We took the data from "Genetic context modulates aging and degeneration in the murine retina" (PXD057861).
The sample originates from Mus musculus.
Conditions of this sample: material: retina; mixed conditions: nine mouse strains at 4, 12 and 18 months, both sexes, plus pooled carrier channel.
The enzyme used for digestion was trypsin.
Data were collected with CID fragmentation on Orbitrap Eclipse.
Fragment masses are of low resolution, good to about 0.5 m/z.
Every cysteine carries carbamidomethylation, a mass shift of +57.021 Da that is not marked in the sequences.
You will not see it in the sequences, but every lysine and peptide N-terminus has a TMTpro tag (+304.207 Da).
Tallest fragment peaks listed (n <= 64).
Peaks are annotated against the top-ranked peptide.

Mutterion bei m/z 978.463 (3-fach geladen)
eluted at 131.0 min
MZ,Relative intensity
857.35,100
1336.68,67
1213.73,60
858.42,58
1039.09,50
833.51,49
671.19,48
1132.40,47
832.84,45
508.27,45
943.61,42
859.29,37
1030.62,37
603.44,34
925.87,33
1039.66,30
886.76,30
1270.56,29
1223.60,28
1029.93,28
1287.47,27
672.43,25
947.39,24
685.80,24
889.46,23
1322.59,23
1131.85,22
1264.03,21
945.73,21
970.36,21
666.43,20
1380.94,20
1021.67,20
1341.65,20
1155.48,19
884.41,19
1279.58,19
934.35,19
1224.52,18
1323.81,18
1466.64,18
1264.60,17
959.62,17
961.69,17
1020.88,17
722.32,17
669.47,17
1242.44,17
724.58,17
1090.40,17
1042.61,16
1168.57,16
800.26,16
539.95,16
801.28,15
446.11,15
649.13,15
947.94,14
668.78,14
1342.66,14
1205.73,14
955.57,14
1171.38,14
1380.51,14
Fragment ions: 508.27 [y4] | 800.26 [y6] | 857.35 [y7] | 970.36 [y8] | 1155.48 [y10] | 1264.60 [y24²⁺] | 722.32 [b5] | 1223.60 [b10] | 1336.68 [b11] | 832.84 [b14²⁺] | 1039.09 [b18²⁺] | 1132.40 [b20²⁺] | 1213.73 [b21²⁺] | 724.58 [b12-H2O²⁺] | 671.19 [y5 or y12²⁺] | 1322.59 [b23²⁺ or y12-H2O] | 858.42 [y7+i] | 1224.52 [b10+i]
Candidates: {"TGSGDADDSLLEQANNAIGEYFADR": "fairly confident"}
Elemental formula: C117[13C]7H190N32[15N]2O48
Explained intensity: 41%
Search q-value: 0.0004
Residues the ladder does not order: G2-D5, A6-L10, E12-A14, N16-A17, F22-R25